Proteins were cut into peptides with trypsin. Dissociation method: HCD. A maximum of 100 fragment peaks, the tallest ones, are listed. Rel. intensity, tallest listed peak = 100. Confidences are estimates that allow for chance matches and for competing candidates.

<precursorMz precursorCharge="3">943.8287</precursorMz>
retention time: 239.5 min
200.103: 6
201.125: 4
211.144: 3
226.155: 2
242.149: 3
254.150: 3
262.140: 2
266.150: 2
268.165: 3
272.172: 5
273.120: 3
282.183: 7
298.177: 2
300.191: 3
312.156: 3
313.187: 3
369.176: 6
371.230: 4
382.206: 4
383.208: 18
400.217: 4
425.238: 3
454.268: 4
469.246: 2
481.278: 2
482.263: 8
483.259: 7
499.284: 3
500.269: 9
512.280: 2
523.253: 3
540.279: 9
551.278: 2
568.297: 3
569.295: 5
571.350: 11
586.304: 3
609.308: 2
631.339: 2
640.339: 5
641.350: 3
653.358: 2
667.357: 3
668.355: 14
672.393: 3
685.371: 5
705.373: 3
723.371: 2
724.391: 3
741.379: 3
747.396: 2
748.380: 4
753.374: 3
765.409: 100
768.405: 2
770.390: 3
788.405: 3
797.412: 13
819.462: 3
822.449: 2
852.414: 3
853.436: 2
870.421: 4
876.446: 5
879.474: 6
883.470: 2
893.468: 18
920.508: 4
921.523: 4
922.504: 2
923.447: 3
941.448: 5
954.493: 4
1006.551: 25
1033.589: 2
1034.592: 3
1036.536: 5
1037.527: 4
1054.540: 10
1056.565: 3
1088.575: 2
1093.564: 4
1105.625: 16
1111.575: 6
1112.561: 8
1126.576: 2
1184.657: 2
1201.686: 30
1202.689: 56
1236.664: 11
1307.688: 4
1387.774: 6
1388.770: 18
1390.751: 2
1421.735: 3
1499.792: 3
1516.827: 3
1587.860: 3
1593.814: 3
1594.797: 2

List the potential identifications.
GPVDLSATEALGPLSNAMVLQPPAPMPR, probability 99%

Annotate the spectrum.
y7 765.41
y9 1006.55
y8 893.47
y7(2+) 383.21
y10 1105.63
y6 668.36
y11 1236.66
b11 1054.54
y4 500.27
b5 482.26
int PLSNA 483.26
y17-H2O(2+) 879.47
b12 1111.58
b4 369.18
b10 941.45
b11-H2O 1036.54
y2 272.17
y8-NH3 876.45
b7 640.34
b6 569.30
y7-NH3 748.38
b9 870.42
a5 454.27
int LS 201.13
b12-H2O 1093.56
y12 1307.69
int PL 211.14
int PVD 312.16
b3 254.15
b9-H2O 852.41
b8 741.38
b10-H2O 923.45
int SNA 273.12
int LQ 242.15
b17 1593.81
int LGP 268.17
int PVDL 425.24
y13 1421.74
int PPA 266.15
a3 226.16
b6-H2O 551.28
int PLS 298.18
b8-H2O 723.37

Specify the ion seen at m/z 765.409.
Peak at m/z 765.409, assigned y7: the last 7 residues (PPAPMPR), charge 1+.

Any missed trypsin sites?
No.

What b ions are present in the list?
b3, b4, b5, b6, b7, b8, b9, b10, b11, b12 and b17.